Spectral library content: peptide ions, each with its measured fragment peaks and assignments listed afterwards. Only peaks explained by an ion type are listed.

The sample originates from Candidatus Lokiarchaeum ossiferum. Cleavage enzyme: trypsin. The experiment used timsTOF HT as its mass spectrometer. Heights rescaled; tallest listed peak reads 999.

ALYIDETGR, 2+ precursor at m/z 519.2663
277.154 75 int. LY
348.188 121 b3
392.180 29 int. YID
427.207 52 y7^2+
462.233 133 y4
577.256 856 y5
690.344 817 y6
853.406 999 y7
Estimated probability: 95%

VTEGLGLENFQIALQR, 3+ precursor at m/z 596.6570
208.632 278 y3^2+
416.259 158 y3
438.263 219 y7^2+
482.260 146 b5-18
487.298 999 y4
500.271 185 b5
557.291 131 b6
600.379 268 y5
652.371 132 b7-18
670.374 200 b7
711.408 233 y6-17
728.449 501 y6
875.516 192 y7
913.468 729 b9
Estimated probability: 99%

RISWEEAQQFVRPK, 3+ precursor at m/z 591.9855
379.225 111 y6-17^2+
387.738 79 y6^2+
400.266 173 y3
401.194 62 b6^2+
443.249 129 y7-17^2+
499.332 425 y4
543.289 181 y9-17^2+
543.311 157 b4
586.316 175 parent-17^3+
646.403 650 y5
672.341 720 b5
757.437 283 y6-17
765.899 314 b12^2+
773.399 114 a6
774.463 924 y6
783.372 103 b6-18
801.387 999 b6
844.431 76 a7
872.428 430 b7
885.498 236 y7-17
902.521 313 y7
1000.471 93 b8
Estimated probability: 99%

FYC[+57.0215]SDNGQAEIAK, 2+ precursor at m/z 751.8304
283.141 999 a2
443.173 71 a3
460.282 118 y4
471.170 296 b3
531.322 137 y5
588.250 112 y11-17^2+
596.766 789 y11^2+
659.375 141 y6
669.795 65 y12-17^2+
678.301 412 y12^2+
716.394 357 y7
742.823 162 parent-18^2+
743.333 163 parent-17^2+
787.269 114 b6
830.449 159 y8
945.473 250 y9
1014.478 73 y10-18
1032.495 656 y10
1192.534 547 y11
Estimated probability: 99%